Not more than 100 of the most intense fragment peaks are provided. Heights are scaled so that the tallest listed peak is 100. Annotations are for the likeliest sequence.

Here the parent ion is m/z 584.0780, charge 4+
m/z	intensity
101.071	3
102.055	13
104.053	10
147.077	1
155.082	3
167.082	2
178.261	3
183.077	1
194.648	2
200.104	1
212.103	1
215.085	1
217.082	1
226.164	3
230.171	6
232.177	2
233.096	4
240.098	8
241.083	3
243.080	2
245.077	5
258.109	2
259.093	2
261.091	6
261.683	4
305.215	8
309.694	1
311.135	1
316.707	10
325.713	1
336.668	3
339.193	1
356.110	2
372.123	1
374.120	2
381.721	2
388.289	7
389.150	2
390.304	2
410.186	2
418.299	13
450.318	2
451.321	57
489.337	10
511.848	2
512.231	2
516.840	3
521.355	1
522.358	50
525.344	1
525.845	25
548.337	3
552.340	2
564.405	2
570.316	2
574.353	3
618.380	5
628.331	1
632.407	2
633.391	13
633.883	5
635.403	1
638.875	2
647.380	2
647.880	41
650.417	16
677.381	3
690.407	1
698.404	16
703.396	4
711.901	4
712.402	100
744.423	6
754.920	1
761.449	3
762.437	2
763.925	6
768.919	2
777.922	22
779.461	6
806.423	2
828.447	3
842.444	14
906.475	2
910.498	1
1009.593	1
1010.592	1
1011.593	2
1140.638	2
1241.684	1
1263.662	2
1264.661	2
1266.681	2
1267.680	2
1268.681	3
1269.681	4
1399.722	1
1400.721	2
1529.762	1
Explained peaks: 451.321 is y1 +K[TMTpro]; 226.164 is y1^2+; 522.358 is y2 +A; 261.683 is y2^2+; 650.417 is y3 +Q; 325.713 is y3^2+; 779.461 is y4 +E; 910.498 is y5 +M; 418.299 is b1 +[TMTpro]-L; 489.337 is b2 +A; 618.380 is b3 +E; 525.845 is b4^2+ +K[TMTpro]; 647.880 is b6^2+ +DE; 712.402 is b7^2+ +E; 777.922 is b8^2+ +M; 842.444 is b9^2+ +E; 906.475 is b10^2+ +Q; 632.407 is y3-H2O; 633.391 is y3-NH3; 761.449 is y4-H2O; 762.437 is y4-NH3; 381.721 is y4-NH3^2+; 516.840 is b4-H2O^2+; 574.353 is b5-H2O^2+; 638.875 is b6-H2O^2+; 703.396 is b7-H2O^2+; 768.919 is b8-H2O^2+; 390.304 is a1; 200.104 is int QA; 217.082 is int DE-CO; 233.096 is int EM-CO; 240.098 is int EQ-H2O; 241.083 is int EE-H2O; 243.080 is int EM-H2O; 245.077 is int DE; 258.109 is int EQ; 259.093 is int EE; 261.091 is int EM; 356.110 is int DEE-H2O; 374.120 is int DEE; 389.150 is int MEQ; 548.337 is int K[TMTpro]D; 677.381 is int EK[TMTpro]D; 806.423 is int EK[TMTpro]DE; 101.071 is immonium Q; 102.055 is immonium E; 104.053 is immonium M; 305.215 is intact tag
Interpretation: [TMTpro]-LAEK[TMTpro]DEEMEQAK[TMTpro] (0.99)
Mods: a TMTpro tag on the N-terminus, a TMTpro tag on K4 and a TMTpro tag on K12
Elemental formula: C82[13C]21H172N18[15N]6O33S
Calculated monoisotopic mass: 2332.2766 Da
Matched intensity: 78%
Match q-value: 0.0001
Observed mass: 2332.283 Da

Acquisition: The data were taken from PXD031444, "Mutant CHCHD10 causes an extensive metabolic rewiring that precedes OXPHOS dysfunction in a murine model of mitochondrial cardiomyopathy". Source species: Mus musculus. Sample conditions: material: heart. Protease for the digest: trypsin. Fragmentation by HCD; spectra measured on Orbitrap Fusion Lumos.